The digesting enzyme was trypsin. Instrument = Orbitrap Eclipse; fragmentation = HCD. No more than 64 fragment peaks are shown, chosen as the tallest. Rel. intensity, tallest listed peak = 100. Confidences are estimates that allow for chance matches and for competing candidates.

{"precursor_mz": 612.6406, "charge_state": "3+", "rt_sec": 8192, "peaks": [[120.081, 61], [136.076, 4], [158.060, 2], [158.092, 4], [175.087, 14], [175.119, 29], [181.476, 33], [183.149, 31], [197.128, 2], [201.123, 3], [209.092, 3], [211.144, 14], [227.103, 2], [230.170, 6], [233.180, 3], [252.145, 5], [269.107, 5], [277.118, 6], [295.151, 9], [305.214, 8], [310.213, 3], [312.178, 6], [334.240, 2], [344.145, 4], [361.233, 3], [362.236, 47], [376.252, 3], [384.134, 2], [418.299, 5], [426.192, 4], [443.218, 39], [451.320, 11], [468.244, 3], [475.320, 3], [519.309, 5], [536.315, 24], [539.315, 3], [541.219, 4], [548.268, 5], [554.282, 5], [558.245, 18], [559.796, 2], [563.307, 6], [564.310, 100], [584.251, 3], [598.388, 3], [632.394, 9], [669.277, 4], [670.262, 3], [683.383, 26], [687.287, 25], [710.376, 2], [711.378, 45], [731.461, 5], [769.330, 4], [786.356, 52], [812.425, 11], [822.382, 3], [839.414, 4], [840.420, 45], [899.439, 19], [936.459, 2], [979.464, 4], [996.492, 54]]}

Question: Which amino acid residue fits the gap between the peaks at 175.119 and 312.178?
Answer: Taking the difference yields 137.059, in agreement with histidine (H), residue mass 137.059.

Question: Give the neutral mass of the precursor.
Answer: Mass (neutral) 1834.900 Da, computed as (m/z − 1.00728) × 3.

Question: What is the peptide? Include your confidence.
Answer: (+304.21)-GW(+15.99)FEPIVEDMHR - 90%

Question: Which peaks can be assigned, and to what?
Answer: 564.31 b2, 120.08 Imm-F, 996.49 y8, 786.36 y6, 362.24 b1, 711.38 b3, 840.42 b4, 443.22 y3, 183.15 internal-PI-CO, 175.12 y1, 683.38 a3, 687.29 y5, 536.32 a2, 899.44 y7, 558.25 y4, 211.14 internal-PI, 812.43 a4, 295.15 y2-NH3, 305.21 tag ion, 277.12 internal-FE, 312.18 y2, 269.11 internal-MH, 554.28 internal-PIVED, 158.09 y1-NH3, 669.28 y5-H2O, 769.33 y6-NH3, 344.15 y5++, 426.19 y3-NH3, 541.22 y4-NH3, 979.46 y8-NH3, 209.09 internal-EP-H2O, 310.21 internal-PIV, 670.26 y5-NH3, 227.10 internal-EP, 384.13 internal-DMH, 334.24 a1

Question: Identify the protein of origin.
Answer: Apolipoprotein E (Apoe, P08226, Mus musculus), residues 273 to 284.

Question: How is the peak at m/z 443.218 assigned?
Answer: It is y3 at m/z 443.218: the last 3 residues (MHR), charge 1+.

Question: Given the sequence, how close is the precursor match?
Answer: Error in ppm: +0.1 (calculated m/z 612.6405).

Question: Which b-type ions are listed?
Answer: b1, b2, b3 and b4.